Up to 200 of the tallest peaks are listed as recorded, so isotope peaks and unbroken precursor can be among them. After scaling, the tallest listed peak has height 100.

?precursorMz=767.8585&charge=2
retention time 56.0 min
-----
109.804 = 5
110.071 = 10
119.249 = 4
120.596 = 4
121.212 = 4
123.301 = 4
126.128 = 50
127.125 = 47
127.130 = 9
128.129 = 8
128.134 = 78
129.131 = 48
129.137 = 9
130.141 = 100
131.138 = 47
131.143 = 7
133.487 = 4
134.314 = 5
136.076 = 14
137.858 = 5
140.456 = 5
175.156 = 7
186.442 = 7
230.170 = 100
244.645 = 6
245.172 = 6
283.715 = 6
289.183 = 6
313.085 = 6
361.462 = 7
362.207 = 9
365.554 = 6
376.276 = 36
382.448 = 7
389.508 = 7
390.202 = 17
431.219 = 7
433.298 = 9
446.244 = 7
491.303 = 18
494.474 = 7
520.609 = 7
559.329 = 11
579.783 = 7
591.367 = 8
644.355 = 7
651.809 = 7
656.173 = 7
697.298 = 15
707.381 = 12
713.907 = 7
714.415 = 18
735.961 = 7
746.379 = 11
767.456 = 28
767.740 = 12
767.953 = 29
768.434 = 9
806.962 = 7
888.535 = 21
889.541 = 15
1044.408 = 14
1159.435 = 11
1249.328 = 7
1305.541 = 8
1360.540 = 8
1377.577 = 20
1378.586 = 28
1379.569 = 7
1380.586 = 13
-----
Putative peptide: [TMT6plex]-C[Carbamidomethyl]FC[Carbamidomethyl]MTDDK[TMT6plex] - near certain, 99%
PTMs: a TMT 6/10/11-plex tag on the N-terminus, carbamidomethylation on C1, carbamidomethylation on C3 and a TMT 6/10/11-plex tag on K8 | Elemental formula: C58[13C]8H105N13[15N]2O20S3 | Precursor mass error: -0.5 ppm | Cleavages seen: 5 of 7 | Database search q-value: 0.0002
Ion assignments: reporter ion = 130.141 | intact tag = 230.170 | reporter ion = 128.134 | reporter ion = 126.128 | reporter ion = 129.131 | reporter ion = 131.138 | reporter ion = 127.125 | y1 = 376.276 | y2 = 491.303 | b1 = 390.202 | b3 = 697.298 | b6 = 1044.408 | y4 = 707.381 | b7 = 1159.435 | a1 = 362.207 | reporter ion = 127.130 | reporter ion = 129.137 | reporter ion = 128.129 | reporter ion = 131.143

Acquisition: The sample comes from Felis catus. Recorded for this sample: material: kidney medulla. The protease used was trypsin. The data come from Orbitrap Fusion Lumos.